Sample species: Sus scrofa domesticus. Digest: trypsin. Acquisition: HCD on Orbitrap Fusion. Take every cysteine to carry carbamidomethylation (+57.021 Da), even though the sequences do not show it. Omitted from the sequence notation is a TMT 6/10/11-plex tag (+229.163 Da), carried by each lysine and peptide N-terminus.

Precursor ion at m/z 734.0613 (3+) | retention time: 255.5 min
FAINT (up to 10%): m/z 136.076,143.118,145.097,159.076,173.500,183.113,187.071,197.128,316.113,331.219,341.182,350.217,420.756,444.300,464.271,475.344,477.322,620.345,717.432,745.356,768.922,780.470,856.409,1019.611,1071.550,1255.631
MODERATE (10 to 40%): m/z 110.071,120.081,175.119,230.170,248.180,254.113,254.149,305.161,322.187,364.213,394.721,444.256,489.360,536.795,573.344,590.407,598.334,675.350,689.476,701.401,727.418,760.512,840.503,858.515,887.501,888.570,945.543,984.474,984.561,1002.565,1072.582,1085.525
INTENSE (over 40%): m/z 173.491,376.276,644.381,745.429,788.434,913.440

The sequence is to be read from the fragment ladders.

The precursor at m/z 734.0613 with charge 3+ has a neutral mass of 2199.162 Da.

In the y series, reading runs from the C-terminus and begins at water plus a proton (19.018):
y1 175.119: +156.101 = R
y2 322.187: +147.068 = F
y4 598.334: +276.147 = a gap (could be L/I + Y, in either order)
y 913.440: +315.106 = a gap (could be E + W, in either order)
y 984.474: +71.034 = A
y 1085.525: +101.051 = T
y 1255.631: +170.106 = a gap (could be A + V, or G + L/I, in either order)
End of the y ladder to MH+: 944.54 = an unread stretch

For the b series, read from the N-terminus and start from a proton (1.007):
b1 331.219: +330.212 = T with the terminal +229.16
b2 444.300: +113.081 = L/I
b3 573.344: +129.044 = E
b4 644.381: +71.037 = A
b5 745.429: +101.048 = T
b6 858.515: +113.086 = L/I
b7 945.543: +87.028 = S
b8 1002.565: +57.022 = G

b 1002.565 plus y 1085.525 differs from the neutral mass plus two protons by 113.09 = L/I

The steps fix TLEATLSGLTA<315.106><276.147>FR, where a mass stands for residues that they leave open. L is written for L/I.

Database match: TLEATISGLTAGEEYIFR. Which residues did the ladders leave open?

GEE weighs 315.107, for the gap of 315.106.
YI weighs 276.147, for the gap of 276.147.
Calculated mass 2199.163 Da; observed 2199.162 Da.

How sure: secure
Assigned peaks: 745.429 b5 | 913.440 y7 | 644.381 b4 | 727.418 b5-H2O | 230.170 intact tag | 573.344 b3 | 1002.565 b8 | 984.474 y8 | 120.081 F immonium | 1085.525 y9 | 858.515 b6 | 175.119 y1 | 598.334 y4 | 945.543 b7 | 840.503 b6-H2O | 322.187 y2 | 984.561 b8-H2O | 305.161 y2-NH3 | 136.076 Y immonium | 444.300 b2 | 331.219 b1 | 717.432 a5 | 187.071 int(GE) | 159.076 int(GE-CO) | 316.113 int(GEE) | 1255.631 y11